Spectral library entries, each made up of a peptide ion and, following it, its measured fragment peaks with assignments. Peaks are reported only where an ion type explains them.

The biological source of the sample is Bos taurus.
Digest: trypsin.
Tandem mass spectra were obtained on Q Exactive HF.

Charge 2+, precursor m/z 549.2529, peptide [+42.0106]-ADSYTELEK
peak 84.045 7 = E-H2O immonium
peak 84.081 29 = K-NH3 immonium
peak 86.061 14 = a1
peak 86.097 100 = L/I immonium
peak 88.040 13 = D immonium
peak 114.055 33 = b1
peak 129.102 43 = y1-H2O
peak 130.086 19 = y1-NH3
peak 136.076 35 = Y immonium
peak 147.113 45 = y1
peak 229.081 16 = b2
peak 288.117 8 = a3
peak 298.103 11 = b3-H2O
peak 389.239 9 = y3
peak 619.331 23 = y5
peak 782.396 17 = y6
peak 869.420 9 = y7
Confidence in the match: 0.99

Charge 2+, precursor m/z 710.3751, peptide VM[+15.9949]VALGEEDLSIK
peak 129.102 61 = y1-H2O
peak 147.112 22 = y1
peak 247.111 100 = b2
peak 316.113 15 = int GEE
peak 318.145 41 = int M[+15.9949]VA
peak 346.179 50 = b3
peak 417.216 24 = b4
peak 460.314 18 = y4
peak 890.436 66 = y8
peak 1003.539 35 = y9
peak 1074.557 40 = y10
peak 1173.623 45 = y11
Confidence in the match: 0.99

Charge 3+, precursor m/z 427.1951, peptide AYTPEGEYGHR
peak 102.055 21 = E immonium
peak 110.071 18 = H immonium
peak 136.076 100 = Y immonium
peak 175.119 29 = y1
peak 199.109 24 = int TP
peak 207.113 56 = a2
peak 227.103 14 = int PE
peak 235.108 26 = b2
peak 265.119 15 = int YT
peak 266.634 6 = y4++
peak 312.180 9 = y2
peak 315.478 7 = y8+++
peak 369.199 21 = y3
peak 472.715 42 = y8++
peak 523.237 7 = y9++
peak 532.262 19 = y4
peak 718.326 34 = y6
peak 829.353 7 = y7-H2O
peak 847.367 18 = y7
Confidence in the match: 0.99